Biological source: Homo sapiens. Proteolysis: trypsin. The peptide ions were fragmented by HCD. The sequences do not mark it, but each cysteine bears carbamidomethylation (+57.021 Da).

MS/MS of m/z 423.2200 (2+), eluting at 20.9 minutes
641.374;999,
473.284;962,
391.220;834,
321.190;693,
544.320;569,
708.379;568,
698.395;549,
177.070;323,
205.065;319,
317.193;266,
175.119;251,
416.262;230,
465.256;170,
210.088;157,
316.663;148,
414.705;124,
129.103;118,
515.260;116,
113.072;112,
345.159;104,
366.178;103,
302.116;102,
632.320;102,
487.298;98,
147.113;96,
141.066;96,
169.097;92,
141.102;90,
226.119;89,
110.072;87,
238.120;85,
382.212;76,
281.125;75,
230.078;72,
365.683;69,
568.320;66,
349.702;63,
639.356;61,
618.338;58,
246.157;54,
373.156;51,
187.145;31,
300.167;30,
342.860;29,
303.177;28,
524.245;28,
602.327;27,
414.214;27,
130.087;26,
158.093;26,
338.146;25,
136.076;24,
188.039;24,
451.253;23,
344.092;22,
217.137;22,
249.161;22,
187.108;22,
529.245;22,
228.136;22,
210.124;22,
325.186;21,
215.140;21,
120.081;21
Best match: M(+15.99)GPAGVAAR
Confidence: confident
Modifications: oxidation on M1; Mass error: +3.5 ppm; Matched intensity: 73%; Bond coverage: 8 of 8; From protein: Structure-specific endonuclease subunit SLX1 (SLX1A, Q9BQ83); Taxon: Homo sapiens; Measured neutral mass: 844.425 Da; Order not fixed by the main ion series: none
Peak assignments: b2-64 = 141.066 | internal PA-28 = 141.102 | y1-17 = 158.093 | internal PA = 169.097 | y1 = 175.119 | a2 = 177.070 | b2 = 205.065 | internal GPA = 226.119 | internal AGV = 228.136 | b3-64 = 238.120 | y2 = 246.157 | y3-17 = 300.167 | b3 = 302.116 | y3 = 317.193 | y7^2 = 321.190 | internal PAGV = 325.186 | a4 = 345.159 | y8^2 = 349.702 | b5-64 = 366.178 | b4 = 373.156 | precursor-64^2 = 391.220 | precursor-18^2 = 414.214 | precursor-17^2 = 414.705 | y4 = 416.262 | y5 = 473.284 | b6 = 529.245 | y6 = 544.320 | y7 = 641.374 | y8 = 698.395